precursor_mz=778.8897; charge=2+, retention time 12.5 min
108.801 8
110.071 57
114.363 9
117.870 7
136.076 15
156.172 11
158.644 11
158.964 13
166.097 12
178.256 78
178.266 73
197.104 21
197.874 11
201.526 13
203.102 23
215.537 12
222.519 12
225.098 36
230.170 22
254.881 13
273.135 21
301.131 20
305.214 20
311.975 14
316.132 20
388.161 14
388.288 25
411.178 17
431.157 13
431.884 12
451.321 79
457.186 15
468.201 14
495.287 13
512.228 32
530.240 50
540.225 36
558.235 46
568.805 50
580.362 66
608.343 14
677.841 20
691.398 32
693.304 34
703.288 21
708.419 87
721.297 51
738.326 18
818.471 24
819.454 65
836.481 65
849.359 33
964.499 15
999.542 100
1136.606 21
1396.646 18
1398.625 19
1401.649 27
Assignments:
110.071: imm. H
136.076: imm. Y
197.104: internal SH-CO
203.102: b2
225.098: internal SH
273.135: internal HY-CO
301.131: internal HY
305.214: cleaved tag
316.132: b3-H2O
388.161: internal SHY
451.321: y1
457.186: internal TMSH
530.240: a5
540.225: b5-H2O
558.235: b5
568.805: y6++
580.362: y2
677.841: y8++
691.398: y3-NH3
693.304: a6
703.288: b6-H2O
708.419: y3
721.297: b6
818.471: y4-H2O
819.454: y4-NH3
836.481: y4
849.359: b7
999.542: y5
1136.606: y6
Proposed sequence: TTMSHYQQEK[TMTpro], 99%
Elemental formula: C60[13C]7H106N16[15N]2O22S; Calculated monoisotopic mass: 1555.7625 Da; Cleavages seen: 7 of 9; Protein's organism: Mus musculus; Stretches of unproven order: M3-S4

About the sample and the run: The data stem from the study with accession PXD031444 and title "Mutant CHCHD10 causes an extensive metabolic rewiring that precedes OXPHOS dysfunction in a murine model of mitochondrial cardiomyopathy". Organism: Mus musculus. Experimental condition: material: heart. Proteins were digested with trypsin. The mass spectrometer used was Orbitrap Fusion Lumos, with HCD as the fragmentation method.